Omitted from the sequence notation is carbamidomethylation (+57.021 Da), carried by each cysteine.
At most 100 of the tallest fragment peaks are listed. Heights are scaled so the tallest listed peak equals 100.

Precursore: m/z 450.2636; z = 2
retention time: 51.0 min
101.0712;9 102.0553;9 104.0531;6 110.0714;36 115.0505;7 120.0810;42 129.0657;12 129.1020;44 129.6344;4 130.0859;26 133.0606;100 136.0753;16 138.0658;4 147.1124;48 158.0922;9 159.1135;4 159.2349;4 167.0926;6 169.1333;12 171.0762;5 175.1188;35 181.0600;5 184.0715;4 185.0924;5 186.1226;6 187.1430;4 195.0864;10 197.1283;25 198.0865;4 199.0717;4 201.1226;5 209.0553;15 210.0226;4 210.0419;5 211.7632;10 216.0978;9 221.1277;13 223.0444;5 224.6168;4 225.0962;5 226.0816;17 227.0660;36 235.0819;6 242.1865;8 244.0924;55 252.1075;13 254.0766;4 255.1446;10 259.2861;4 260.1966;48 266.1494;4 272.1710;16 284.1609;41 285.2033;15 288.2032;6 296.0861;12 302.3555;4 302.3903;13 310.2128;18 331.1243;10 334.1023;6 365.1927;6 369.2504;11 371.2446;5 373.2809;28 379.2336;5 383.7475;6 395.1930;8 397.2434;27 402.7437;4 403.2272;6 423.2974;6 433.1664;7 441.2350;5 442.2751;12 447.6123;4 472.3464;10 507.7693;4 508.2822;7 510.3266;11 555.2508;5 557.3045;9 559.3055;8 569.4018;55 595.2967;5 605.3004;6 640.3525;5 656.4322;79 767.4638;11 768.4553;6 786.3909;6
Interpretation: DQSPVILK (0.99)
Mods: none
Elemental formula: C40H70N10O13
Calculated mass: 898.5124 Da
Precursor mass error: +0.3 ppm
Bond coverage: 6 of 7
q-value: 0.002
Order taken from the database: D1-Q2
Peak assignments:
imm. Q	101.0712
y1-H2O	129.1020
y1-NH3	130.0859
y1	147.1124
a2	216.0978
b2-H2O	226.0816
b2-NH3	227.0660
y2-H2O	242.1865
b2	244.0924
y2	260.1966
SPV-H2O internal	266.1494
SPV internal	284.1609
y5^2	285.2033
PVI internal	310.2128
b3	331.1243
y3	373.2809
y7-H2O^2	383.7475
SPVI internal	397.2434
PVIL internal	423.2974
y4	472.3464
y5	569.4018
y6	656.4322
y7-NH3	767.4638
y7-NH3 iso1	768.4553

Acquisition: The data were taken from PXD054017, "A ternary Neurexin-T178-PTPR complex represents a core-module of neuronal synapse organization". The study's record names Mus musculus and Rattus norvegicus. The sample: material: brain membrane fraction; treatment: none (input membranes); method: Q Exactive HF-X, HCD top25. Digestion of the proteins employed trypsin. Fragmented using HCD.